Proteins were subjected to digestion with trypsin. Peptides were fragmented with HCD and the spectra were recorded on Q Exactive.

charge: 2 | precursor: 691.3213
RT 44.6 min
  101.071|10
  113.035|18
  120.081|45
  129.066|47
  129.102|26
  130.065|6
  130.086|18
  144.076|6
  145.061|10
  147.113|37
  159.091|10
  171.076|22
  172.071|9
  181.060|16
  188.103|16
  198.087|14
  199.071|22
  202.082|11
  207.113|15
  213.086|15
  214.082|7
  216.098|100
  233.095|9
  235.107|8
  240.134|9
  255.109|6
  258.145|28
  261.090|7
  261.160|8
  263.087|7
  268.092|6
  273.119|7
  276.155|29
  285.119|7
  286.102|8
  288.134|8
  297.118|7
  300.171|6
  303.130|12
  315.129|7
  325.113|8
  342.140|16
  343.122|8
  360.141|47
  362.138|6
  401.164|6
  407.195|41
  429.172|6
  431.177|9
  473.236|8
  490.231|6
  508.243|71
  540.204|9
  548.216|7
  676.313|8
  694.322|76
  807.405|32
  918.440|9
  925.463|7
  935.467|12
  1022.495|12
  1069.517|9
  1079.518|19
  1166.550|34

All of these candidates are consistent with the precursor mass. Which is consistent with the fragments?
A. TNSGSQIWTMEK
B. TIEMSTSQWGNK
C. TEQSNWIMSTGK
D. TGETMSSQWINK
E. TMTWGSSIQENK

A = TNSGSQIWTMEK.

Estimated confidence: 99%
Matched peaks:
ion	m/z
Q immonium	101.07
y(1)-18	129.10
y(1)-17	130.09
internal SG	145.06
y(1)	147.11
W immonium	159.09
a(2)	188.10
b(2)-18	198.09
b(2)-17	199.07
internal NS	202.08
b(2)	216.10
internal TM	233.10
internal GSQ-18	255.11
y(2)-18	258.15
internal ME	261.09
internal GSQ	273.12
y(2)	276.16
b(3)-18	285.12
b(3)-17	286.10
internal WT	288.13
internal IW	300.17
b(3)	303.13
b(4)-18	342.14
b(4)-17	343.12
internal TME	362.14
y(3)	407.20
b(5)-18	429.17
y(4)-18	490.23
y(4)	508.24
internal WTME	548.22
y(5)-18	676.31
y(5)	694.32
y(6)	807.41
y(7)-17	918.44
y(7)	935.47
y(8)	1022.50
y(9)	1079.52
y(10)	1166.55